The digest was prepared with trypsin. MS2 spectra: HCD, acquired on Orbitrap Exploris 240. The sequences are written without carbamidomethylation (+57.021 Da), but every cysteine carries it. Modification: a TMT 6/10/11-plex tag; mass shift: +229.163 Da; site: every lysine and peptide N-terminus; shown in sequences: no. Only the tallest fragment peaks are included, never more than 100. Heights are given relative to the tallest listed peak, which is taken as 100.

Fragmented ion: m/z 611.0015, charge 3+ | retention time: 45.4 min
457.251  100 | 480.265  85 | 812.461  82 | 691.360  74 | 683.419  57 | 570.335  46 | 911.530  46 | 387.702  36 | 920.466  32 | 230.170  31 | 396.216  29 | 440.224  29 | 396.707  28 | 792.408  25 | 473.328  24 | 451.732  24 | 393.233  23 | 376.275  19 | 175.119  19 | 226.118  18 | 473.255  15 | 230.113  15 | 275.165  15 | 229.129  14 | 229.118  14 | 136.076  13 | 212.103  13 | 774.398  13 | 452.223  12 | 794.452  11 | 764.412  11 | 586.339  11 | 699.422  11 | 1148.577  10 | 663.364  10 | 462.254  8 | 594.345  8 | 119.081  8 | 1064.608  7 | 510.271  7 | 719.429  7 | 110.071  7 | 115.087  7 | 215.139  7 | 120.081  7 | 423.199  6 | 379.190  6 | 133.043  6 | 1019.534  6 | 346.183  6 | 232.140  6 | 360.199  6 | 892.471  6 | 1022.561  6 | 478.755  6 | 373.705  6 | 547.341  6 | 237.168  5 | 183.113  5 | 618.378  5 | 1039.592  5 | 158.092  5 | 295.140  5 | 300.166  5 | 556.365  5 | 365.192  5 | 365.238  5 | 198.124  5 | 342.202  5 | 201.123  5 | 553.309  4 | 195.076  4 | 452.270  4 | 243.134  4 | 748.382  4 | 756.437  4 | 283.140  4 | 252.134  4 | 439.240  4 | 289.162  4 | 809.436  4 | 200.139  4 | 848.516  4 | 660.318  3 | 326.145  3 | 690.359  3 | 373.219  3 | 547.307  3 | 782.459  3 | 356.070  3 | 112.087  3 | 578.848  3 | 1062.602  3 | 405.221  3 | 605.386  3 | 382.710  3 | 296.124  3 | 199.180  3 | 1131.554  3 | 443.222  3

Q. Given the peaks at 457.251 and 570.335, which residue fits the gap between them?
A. A gap of 113.084 fits leucine or isoleucine (L/I), residue mass 113.084.

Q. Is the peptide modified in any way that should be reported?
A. No.

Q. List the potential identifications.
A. YSPNTQVEILPQGR
How sure: 99%
Other possibilities: none in contention

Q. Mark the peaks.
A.
- 112.087: imm. R-NH3
- 136.076: imm. Y
- 158.092: y1-NH3
- 175.119: y1
- 198.124: int PQ-CO
- 201.123: int VE-CO
- 212.103: int PN
- 215.139: int EI-CO
- 226.118: int PQ
- 229.118: int VE
- 229.129: y4^2+
- 230.113: int TQ
- 230.170: intact tag
- 232.140: y2
- 243.134: int EI
- 283.140: int PQG
- 342.202: int VEI
- 360.199: y3
- 365.238: a1
- 393.233: b1
- 439.240: y4-H2O
- 440.224: y4-NH3
- 443.222: int NTQV
- 452.270: a2
- 457.251: y4
- 462.254: b2-H2O
- 480.265: b2
- 553.309: y5-NH3
- 570.335: y5
- 663.364: a4
- 683.419: y6
- 691.360: b4
- 764.412: a5
- 774.398: b5-H2O
- 792.408: b5
- 794.452: y7-H2O
- 812.461: y7
- 892.471: a6
- 911.530: y8
- 920.466: b6
- 1019.534: b7
- 1022.561: y9-NH3
- 1039.592: y9
- 1131.554: b8-NH3
- 1148.577: b8

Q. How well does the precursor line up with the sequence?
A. The theoretical value, m/z 611.0019, yields a relative error of -0.6 ppm.